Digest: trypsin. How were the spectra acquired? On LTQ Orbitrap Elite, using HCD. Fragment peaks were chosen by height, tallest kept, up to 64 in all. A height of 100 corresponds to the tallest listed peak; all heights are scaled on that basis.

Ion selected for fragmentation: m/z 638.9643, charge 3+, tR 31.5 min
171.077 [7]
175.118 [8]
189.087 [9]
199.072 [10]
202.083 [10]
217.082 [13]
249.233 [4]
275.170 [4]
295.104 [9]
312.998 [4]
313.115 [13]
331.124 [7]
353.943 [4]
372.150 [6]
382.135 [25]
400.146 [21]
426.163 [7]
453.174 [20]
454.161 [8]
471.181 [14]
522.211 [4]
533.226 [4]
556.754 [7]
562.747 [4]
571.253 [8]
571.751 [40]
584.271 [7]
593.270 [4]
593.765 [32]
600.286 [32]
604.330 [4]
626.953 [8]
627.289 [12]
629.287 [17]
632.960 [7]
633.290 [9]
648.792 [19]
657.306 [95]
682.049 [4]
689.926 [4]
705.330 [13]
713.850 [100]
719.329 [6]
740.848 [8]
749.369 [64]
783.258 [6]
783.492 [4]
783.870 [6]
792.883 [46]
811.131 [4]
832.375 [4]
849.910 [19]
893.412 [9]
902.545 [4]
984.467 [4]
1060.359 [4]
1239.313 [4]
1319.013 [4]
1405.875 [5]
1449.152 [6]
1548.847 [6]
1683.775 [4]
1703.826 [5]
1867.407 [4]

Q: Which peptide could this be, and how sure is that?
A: ESNSALNSQNEHTEVQK (prob. 0.99)

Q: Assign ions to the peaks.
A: 189.087 [a2] | 199.072 [b2-H2O] | 202.083 [int. SN] | 217.082 [b2] | 275.170 [y2] | 313.115 [b3-H2O] | 331.124 [b3] | 372.150 [int. QNE] | 400.146 [b4-H2O] | 471.181 [b5-H2O] | 584.271 [b6-H2O] | 600.286 [y10^2] | 604.330 [y5] | 632.960 [precursor-H2O^3] | 633.290 [precursor-NH3^3] | 648.792 [y11-NH3^2] | 657.306 [y11^2] | 705.330 [y12-NH3^2] | 713.850 [y12^2] | 740.848 [y13-NH3^2] | 749.369 [y13^2] | 783.870 [y14-H2O^2] | 792.883 [y14^2] | 849.910 [y15^2] | 893.412 [y16^2] | 984.467 [y8]

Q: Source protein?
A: Pre-mRNA-splicing factor cwf28 (cwf28, O43031), residues 257 to 273.

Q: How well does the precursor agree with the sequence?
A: Calculated m/z: 638.9644; error: -0.2 ppm.

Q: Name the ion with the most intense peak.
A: The peak at m/z 713.850 is y12^2: the last 12 residues (LNSQNEHTEVQK), charge 2+.

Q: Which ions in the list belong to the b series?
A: b2 and b3.